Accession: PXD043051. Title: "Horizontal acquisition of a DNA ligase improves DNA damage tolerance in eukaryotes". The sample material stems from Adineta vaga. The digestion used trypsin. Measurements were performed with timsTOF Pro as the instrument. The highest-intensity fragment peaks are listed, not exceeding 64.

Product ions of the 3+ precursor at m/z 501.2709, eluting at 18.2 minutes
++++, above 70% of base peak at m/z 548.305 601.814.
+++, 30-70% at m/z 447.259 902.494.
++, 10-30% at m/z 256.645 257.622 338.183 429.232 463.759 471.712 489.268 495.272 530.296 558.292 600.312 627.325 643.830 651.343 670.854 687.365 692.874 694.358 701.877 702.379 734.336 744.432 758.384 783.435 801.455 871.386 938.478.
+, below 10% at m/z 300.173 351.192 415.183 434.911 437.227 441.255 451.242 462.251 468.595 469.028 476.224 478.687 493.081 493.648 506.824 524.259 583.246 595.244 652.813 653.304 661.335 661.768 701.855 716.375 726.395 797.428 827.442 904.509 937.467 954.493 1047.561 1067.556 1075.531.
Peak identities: y5 = 530.296 | y7 +TL = 744.432 | y8 +G = 801.455 | y9 +T = 902.494 | y11++ +HY = 601.814 | y12++ +V = 651.343 | y13++ +T = 701.877 | b5 = 600.312 | b7 +TG = 758.384 | y5-H2O++ = 256.645 | y8-H2O = 783.435 | y10-H2O = 1047.561 | y13-H2O++ = 692.874 | b9-H2O = 954.493 | p-H2O+++ = 495.272 | internal-TVH = 338.183 | y13++ M+1 = 702.379
Candidates, best first:
1) VTVHYTGTLTN[-17.0265]GKK 0.65
Measured neutral mass: 1500.791 Da